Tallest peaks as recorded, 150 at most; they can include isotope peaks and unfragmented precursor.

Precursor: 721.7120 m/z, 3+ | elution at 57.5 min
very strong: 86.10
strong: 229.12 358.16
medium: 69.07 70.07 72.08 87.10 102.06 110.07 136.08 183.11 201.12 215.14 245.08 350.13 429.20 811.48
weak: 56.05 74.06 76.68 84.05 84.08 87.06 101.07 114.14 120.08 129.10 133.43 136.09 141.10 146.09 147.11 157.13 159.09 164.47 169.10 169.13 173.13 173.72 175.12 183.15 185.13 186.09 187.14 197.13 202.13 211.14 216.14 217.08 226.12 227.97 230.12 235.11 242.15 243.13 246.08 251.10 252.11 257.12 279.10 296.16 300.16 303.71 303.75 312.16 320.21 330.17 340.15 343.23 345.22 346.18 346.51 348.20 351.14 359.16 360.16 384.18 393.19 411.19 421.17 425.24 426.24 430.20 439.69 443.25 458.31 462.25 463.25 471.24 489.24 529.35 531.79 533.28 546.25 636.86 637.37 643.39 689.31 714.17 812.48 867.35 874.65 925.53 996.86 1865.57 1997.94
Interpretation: IDELADYAPLHNPANALGIR
Probability correct: 99%
Could also be: nothing close
Formula: C96H151N27O30
Cleavages seen: 12 of 19
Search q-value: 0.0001
From protein: Acetate kinase (ackA, A0A3F3GYV1)
Residues: 127-146
Taxon: Fructobacillus tropaeoli
Order taken from the database: I1-D2, A5-A8, P9-L10, P13-A14, G18-I19
Labelled peaks: [(175.12, "y(1)"), (345.22, "y(3)"), (458.31, "y(4)"), (529.35, "y(5)"), (643.39, "y(6)"), (811.48, "y(8)"), (925.53, "y(9)"), (531.79, "y(10)^2"), (636.86, "y(12)^2"), (229.12, "b(2)"), (358.16, "b(3)"), (471.24, "b(4)"), (340.15, "b(3)-H2O"), (201.12, "a(2)"), (330.17, "a(3)"), (443.25, "a(4)"), (141.10, "int(AP-CO)"), (157.13, "int(LA-CO)"), (169.10, "int(AP)"), (183.15, "int(PL-CO)"), (185.13, "int(LA)"), (186.09, "int(AN)"), (211.14, "int(PL)"), (215.14, "int(EL-CO)"), (217.08, "int(DE-CO)"), (235.11, "int(YA)"), (242.15, "int(ALG)"), (243.13, "int(EL)"), (245.08, "int(DE)"), (251.10, "int(DY-CO)"), (252.11, "int(HN)"), (257.12, "int(ANA)"), (279.10, "int(DY)"), (300.16, "int(LAD)"), (348.20, "int(PLH)"), (350.13, "int(ADY)"), (421.17, "int(ADYA)"), (429.20, "int(DELA)"), (462.25, "int(PLHN)"), (70.07, "immonium P"), (84.05, "immonium E-H2O"), (86.10, "immonium L/I"), (87.06, "immonium N"), (102.06, "immonium E"), (110.07, "immonium H"), (136.08, "immonium Y"), (87.10, "immonium L/I iso1"), (202.13, "a(2) iso1"), (216.14, "int(EL-CO) iso1"), (230.12, "b(2) iso1"), (246.08, "int(DE) iso1"), (351.14, "int(ADY) iso1"), (359.16, "b(3) iso1"), (360.16, "b(3) iso2"), (430.20, "int(DELA) iso1"), (463.25, "int(PLHN) iso1"), (637.37, "y(12)^2 iso1"), (812.48, "y(8) iso1")]

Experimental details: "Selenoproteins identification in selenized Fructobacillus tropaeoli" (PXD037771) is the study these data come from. The biological source of the sample is Fructobacillus tropaeoli. Recorded for this sample: strain: CRL 2034; material: cell-free extract; medium: MRSf; time: 24 h growth; extract: size-exclusion chromatography selenium peak fraction, trypsin digest. Digested with trypsin. Tandem mass spectra were obtained on Q Exactive HF by means of HCD fragmentation.